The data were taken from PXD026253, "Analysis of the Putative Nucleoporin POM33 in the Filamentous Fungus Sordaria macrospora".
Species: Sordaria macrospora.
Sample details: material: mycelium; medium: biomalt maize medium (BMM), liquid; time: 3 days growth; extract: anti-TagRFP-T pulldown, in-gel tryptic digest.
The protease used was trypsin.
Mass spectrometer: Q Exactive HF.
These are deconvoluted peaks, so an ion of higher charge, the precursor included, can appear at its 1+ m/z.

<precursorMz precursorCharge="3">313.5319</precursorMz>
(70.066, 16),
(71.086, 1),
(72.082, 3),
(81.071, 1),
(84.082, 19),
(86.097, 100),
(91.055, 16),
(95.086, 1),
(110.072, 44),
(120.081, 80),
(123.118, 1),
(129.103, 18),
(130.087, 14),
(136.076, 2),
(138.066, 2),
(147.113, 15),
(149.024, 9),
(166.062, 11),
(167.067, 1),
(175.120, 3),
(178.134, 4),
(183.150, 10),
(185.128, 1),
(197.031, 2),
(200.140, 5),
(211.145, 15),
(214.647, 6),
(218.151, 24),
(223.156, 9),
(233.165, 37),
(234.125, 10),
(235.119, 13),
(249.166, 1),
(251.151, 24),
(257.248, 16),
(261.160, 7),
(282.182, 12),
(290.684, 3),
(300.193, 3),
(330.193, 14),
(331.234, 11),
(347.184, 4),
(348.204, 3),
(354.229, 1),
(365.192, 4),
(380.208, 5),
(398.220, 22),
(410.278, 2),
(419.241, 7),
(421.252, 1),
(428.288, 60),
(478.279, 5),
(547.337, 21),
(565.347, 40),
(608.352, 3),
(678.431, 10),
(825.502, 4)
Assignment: LFLHPLAK, probability 0.99
Calculated monoisotopic mass: 937.5749 Da
Share of listed intensity explained: 81%
Bond coverage: 7 of 7
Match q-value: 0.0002
Protein match: Uncharacterized protein (SMACR_05894, A0A8S8ZXQ6)
Order not shown by the fragments: none
Peak labels:
70.066: imm P
84.082: imm K-NH3
86.097: imm L/I
110.072: imm H
120.081: imm F
129.103: y1-H2O
130.087: y1-NH3
147.113: y1
183.150: int PL-CO
185.128: int LA
200.140: y2-H2O
211.145: int PL
214.647: y4++
218.151: y2
223.156: int LH-CO
233.165: a2
235.119: int HP
251.151: int LH
261.160: b2
282.182: int PLA
331.234: y3
348.204: int LHP
398.220: int FLH
410.278: y4-H2O
419.241: int HPLA
428.288: y4
565.347: y5
608.352: b5
678.431: y6
825.502: y7